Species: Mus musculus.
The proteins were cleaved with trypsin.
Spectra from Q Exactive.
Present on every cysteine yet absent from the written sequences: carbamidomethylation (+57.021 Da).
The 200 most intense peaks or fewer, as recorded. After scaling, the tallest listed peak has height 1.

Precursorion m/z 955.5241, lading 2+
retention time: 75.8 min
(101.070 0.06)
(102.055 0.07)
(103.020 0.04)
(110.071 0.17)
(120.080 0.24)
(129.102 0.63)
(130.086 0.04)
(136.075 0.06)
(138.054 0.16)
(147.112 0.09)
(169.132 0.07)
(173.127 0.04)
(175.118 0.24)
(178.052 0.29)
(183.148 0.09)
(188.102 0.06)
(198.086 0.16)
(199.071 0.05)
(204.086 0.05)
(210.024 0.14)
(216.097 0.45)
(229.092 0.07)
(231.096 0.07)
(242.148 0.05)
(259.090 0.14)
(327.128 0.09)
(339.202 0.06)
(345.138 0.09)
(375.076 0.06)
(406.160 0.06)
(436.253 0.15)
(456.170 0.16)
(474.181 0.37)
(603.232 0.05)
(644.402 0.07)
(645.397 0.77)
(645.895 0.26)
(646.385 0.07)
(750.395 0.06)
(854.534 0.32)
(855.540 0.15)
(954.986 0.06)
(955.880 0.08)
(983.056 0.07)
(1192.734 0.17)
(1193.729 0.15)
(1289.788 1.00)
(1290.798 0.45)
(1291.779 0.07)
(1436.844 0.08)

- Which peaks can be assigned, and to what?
  y1 +K at 147.11, y5 at 644.40, y7 +PI at 854.53, y10 +PLQ at 1192.73, y11 +P at 1289.79, y11^2 at 645.40, y12 +F at 1436.84, b2 +NT at 216.10, b3 +E at 345.14, b4 +E at 474.18, y1-H2O at 129.10, y1-NH3 at 130.09, b2-H2O at 198.09, b2-NH3 at 199.07, b3-H2O at 327.13, b4-H2O at 456.17, b5-H2O at 603.23, a2 at 188.10, int(TE) at 231.10, int(LQ) at 242.15, int(EE) at 259.09, int(PLQ) at 339.20, int(EEF) at 406.16, int(PPLQ) at 436.25, int(PPLQPI) at 646.39, Q immonium at 101.07, E immonium at 102.06, F immonium at 120.08, y11^2 13C at 645.90, y7 13C at 855.54, y10 13C at 1193.73, y11 13C at 1290.80

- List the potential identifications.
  {"NTEEFPPLQPILQQKK": "almost certain"}